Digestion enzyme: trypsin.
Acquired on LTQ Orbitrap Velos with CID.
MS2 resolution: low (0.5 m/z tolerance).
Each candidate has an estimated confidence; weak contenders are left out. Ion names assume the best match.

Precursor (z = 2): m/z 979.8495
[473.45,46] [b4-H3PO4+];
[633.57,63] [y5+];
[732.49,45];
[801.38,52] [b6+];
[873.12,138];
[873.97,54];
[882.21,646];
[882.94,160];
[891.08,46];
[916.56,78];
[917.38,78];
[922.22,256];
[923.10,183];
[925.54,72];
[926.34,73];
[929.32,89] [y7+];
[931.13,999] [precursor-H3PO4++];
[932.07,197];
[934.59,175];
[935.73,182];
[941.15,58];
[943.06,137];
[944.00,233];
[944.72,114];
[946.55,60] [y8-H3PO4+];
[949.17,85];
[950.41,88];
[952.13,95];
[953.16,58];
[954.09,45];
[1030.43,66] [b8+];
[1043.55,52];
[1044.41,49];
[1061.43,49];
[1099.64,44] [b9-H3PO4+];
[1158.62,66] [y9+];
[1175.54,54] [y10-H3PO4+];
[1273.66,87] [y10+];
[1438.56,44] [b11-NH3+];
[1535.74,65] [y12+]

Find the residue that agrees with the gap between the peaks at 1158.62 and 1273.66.
They sit 115.04 apart, and that matches aspartate (D) (residue mass 115.03).

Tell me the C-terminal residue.
The residue is lysine (K).

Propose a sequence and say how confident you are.
1. KQS[+79.9663]FDDNDS[+79.9663]EELEDK [99%]

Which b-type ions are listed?
b6 and b8.

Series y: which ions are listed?
y5, y7, y9, y10 and y12.

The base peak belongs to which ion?
m/z 931.13 is assigned as precursor-H3PO4++, that is, the whole peptide after loss of phosphoric acid.